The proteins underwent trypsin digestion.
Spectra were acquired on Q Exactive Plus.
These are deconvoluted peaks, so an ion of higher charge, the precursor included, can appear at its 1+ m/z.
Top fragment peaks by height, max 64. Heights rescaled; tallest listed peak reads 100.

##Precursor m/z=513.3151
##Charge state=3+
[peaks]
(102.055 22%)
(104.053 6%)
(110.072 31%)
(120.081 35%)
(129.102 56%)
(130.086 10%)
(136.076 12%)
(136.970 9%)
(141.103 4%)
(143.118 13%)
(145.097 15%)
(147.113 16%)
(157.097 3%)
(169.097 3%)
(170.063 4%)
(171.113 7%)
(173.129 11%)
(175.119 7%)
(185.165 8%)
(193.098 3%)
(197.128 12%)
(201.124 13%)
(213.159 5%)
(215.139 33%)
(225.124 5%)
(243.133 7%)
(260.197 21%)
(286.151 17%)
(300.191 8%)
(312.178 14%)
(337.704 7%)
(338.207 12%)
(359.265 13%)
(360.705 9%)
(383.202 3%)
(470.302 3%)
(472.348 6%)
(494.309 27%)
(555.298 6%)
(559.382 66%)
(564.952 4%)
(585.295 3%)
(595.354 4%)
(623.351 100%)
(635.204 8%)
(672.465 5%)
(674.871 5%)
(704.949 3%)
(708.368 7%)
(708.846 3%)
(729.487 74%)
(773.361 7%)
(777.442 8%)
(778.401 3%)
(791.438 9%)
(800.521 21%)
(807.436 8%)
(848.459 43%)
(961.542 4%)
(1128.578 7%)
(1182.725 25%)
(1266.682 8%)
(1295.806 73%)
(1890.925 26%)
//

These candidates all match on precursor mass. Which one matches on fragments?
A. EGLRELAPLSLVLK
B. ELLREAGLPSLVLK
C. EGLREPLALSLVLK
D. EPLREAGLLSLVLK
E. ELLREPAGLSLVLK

E, i.e. ELLREPAGLSLVLK.

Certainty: confident
Peaks accounted for: 102.06 = a1 | 129.10 = y1-H2O | 130.09 = y1-NH3 | 141.10 = PA-CO internal | 143.12 = GL-CO internal | 147.11 = y1 | 169.10 = PA internal | 171.11 = GL internal | 173.13 = LS-CO internal | 185.17 = LV-CO internal | 201.12 = LS internal | 213.16 = LV internal | 215.14 = a2 | 225.12 = b2-H2O | 243.13 = b2 | 260.20 = y2 | 286.15 = RE internal | 300.19 = SLV internal | 312.18 = b5-H2O^2+ | 338.21 = b3-H2O | 359.27 = y3 | 360.71 = b6-H2O^2+ | 383.20 = REP internal | 470.30 = y13^3+ | 472.35 = y4 | 494.31 = b4-H2O | 559.38 = y5 | 623.35 = b5-H2O | 672.47 = y6 | 704.95 = y13^2+ | 729.49 = y7 | 791.44 = b7-H2O | 800.52 = y8 | 848.46 = b8-H2O | 961.54 = b9-H2O | 1182.73 = y11 | 1295.81 = y12